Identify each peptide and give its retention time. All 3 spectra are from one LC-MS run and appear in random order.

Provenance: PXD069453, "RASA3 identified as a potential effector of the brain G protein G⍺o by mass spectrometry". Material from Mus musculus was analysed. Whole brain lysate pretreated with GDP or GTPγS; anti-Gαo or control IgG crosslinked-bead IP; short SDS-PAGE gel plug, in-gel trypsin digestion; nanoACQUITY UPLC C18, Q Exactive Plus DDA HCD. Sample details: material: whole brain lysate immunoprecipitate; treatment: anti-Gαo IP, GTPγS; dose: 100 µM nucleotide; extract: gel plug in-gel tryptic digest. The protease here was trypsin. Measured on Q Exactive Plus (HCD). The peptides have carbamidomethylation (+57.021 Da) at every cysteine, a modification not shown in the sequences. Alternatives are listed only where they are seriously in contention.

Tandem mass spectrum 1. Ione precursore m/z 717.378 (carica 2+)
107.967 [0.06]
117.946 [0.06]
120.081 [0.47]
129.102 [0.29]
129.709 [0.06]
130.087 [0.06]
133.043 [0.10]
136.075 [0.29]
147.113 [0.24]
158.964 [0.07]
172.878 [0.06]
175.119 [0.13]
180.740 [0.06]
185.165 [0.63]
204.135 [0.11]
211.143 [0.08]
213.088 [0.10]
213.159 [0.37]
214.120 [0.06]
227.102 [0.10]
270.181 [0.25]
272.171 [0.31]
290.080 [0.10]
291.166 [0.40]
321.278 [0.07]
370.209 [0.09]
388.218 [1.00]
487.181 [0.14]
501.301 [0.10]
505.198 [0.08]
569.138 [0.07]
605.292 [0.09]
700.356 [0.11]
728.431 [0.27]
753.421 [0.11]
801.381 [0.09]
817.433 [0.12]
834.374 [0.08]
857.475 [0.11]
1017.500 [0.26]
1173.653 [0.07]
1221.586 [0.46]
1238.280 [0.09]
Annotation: y1+ = 147.113, y2+ = 204.135, y3+ = 291.166, y4+ = 388.218, y5+ = 501.301, y7+ = 728.431, y8+ = 857.475, y9+ = 1017.500, y11+ = 1221.586, b2+ = 213.159, b3+ = 270.181, y1-H2O+ = 129.102, y1-NH3+ = 130.087, y4-H2O+ = 370.209, a2+ = 185.165, LP internal = 211.143, CQ[Deamidated] internal = 290.080, immonium F = 120.081, immonium C(cam) = 133.043
Ranking:
- VLGFCQ[Deamidated]LNLPSGK [95%]
Retention time: 131.6 min

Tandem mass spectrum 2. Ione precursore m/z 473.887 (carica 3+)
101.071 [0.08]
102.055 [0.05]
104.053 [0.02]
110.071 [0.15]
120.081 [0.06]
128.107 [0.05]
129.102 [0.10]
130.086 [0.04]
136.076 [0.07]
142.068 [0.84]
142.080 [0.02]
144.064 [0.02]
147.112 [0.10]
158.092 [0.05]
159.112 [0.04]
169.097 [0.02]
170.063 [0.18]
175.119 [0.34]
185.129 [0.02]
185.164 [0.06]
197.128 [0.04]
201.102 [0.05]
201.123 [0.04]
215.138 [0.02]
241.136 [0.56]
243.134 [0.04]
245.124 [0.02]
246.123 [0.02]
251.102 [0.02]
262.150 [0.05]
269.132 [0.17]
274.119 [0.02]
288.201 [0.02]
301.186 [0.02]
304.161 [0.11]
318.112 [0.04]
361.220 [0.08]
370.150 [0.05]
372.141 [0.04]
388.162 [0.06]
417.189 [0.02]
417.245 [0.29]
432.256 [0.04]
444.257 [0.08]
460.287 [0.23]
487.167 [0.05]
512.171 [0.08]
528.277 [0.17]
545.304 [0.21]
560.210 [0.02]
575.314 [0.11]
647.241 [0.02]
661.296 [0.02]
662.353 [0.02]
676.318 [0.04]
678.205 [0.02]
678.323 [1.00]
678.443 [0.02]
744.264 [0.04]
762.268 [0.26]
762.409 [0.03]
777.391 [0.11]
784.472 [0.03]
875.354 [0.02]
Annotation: y1+ = 175.119, y2+ = 304.161, y3+ = 417.245, y4+ = 545.304, b2+ = 251.102, b3+ = 388.162, b5+ = 560.210, b6+ = 647.241, b7+ = 762.268, b8+ = 875.354, y1-NH3+ = 158.092, y4-NH3+ = 528.277, b3-H2O+ = 370.150, b7-H2O+ = 744.264, immonium Q = 101.071, immonium E = 102.055, immonium H = 110.071, immonium Y = 136.076
Ranking:
- SYHGDSDLQLER [99%]
Retention time: 55.2 min

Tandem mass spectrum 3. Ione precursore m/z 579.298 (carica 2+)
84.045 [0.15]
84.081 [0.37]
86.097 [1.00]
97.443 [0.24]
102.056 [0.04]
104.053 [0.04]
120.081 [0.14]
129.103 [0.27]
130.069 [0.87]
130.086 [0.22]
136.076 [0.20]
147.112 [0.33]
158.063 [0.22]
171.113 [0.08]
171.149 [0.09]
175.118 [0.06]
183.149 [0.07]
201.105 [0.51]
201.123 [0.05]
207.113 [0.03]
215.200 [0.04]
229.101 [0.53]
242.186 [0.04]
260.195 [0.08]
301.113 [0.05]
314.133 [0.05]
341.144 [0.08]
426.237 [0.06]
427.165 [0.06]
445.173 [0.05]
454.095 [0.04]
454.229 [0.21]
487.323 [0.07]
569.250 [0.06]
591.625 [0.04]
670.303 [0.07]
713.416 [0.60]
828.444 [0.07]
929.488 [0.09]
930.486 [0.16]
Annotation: y1+ = 147.112, y2+ = 260.195, y4+ = 487.323, y6+ = 713.416, y7+ = 828.444, y8+ = 929.488, b1+ = 158.063, b2+ = 229.101, b4+ = 445.173, y1-H2O+ = 129.103, y1-NH3+ = 130.086, y2-H2O+ = 242.186, b4-H2O+ = 427.165, a1+ = 130.069, a2+ = 201.105, TDP internal = 314.133, PEN internal = 341.144, PENI internal = 454.229, immonium E-H2O = 84.045, immonium K-NH3 = 84.081, immonium L/I = 86.097, immonium E = 102.056, immonium M = 104.053
Ranking:
- [Delta:H(2)C(2)]-MATDPENIIK [85%]
Retention time: 97.9 min